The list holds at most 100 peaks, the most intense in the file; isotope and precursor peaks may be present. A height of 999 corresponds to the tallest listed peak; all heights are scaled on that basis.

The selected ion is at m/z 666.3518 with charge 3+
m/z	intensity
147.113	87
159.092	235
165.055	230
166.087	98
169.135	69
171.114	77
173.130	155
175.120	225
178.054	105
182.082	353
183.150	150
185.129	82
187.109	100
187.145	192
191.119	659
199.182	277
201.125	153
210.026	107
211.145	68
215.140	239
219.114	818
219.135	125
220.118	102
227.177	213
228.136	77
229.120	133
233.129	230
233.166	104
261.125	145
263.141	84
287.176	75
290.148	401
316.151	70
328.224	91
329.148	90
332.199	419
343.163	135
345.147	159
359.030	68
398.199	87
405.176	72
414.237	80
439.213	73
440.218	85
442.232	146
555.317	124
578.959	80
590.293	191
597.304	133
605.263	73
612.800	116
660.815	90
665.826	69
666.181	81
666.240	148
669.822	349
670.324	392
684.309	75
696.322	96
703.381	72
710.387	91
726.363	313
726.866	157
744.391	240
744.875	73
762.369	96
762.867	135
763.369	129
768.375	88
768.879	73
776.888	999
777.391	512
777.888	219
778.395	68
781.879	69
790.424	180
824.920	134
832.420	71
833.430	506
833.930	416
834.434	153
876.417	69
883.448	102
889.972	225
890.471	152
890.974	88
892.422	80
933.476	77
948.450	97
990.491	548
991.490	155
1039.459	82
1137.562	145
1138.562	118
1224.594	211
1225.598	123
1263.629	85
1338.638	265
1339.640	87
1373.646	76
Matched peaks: 175.120 (y1 +R) | 290.148 (y2 +D) | 405.176 (y3 +D) | 590.293 (y5 +GK) | 703.381 (y6 +L) | 832.420 (y7 +E) | 933.476 (y8 +T) | 990.491 (y9 +G) | 1137.562 (y10 +F) | 1224.594 (y11 +S) | 612.800 (y11^2+) | 1338.638 (y12 +N) | 669.822 (y12^2+) | 726.363 (y13^2+ +I) | 776.888 (y14^2+ +T) | 833.430 (y15^2+ +I) | 889.972 (y16^2+ +I) | 219.114 (b2 +AF) | 332.199 (b3 +I) | 660.815 (y12-H2O^2+) | 768.375 (y14-NH3^2+) | 824.920 (y15-NH3^2+) | 191.119 (a2) | 171.114 (internal LG) | 187.145 (internal IT-CO) | 199.182 (internal II-CO) | 215.140 (internal IT) | 227.177 (internal II) | 228.136 (internal IN) | 328.224 (internal IIT) | 414.237 (internal LGKD) | 220.118 (b2 isotope) | 670.324 (y12^2+ isotope) | 726.866 (y13^2+ isotope) | 768.879 (y14-NH3^2+ isotope) | 777.391 (y14^2+ isotope) | 777.888 (y14^2+ 2nd isotope) | 778.395 (y14^2+ 3rd isotope) | 833.930 (y15^2+ isotope) | 834.434 (y15^2+ 2nd isotope) | 890.471 (y16^2+ isotope) | 890.974 (y16^2+ 2nd isotope) | 991.490 (y9 isotope) | 1138.562 (y10 isotope) | 1225.598 (y11 isotope) | 1339.640 (y12 isotope)
Peptide: AFIITINSFGTELGKDDR (very strong, 99%)
PTMs: none
Chemical formula: C89H141N23O29
Precursor mass error: +3.5 ppm
Intensity explained: 64%
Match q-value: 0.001
Neutral mass: 1996.034 Da
Order not shown by the fragments: A1-F2, G14-K15

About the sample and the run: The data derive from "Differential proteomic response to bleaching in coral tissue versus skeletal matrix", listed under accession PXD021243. Sample conditions: organism: Montipora capitata; material: skeletal matrix; treatment: non-bleached. Proteins were proteolysed with trypsin. Instrument: Q Exactive; fragmentation: HCD.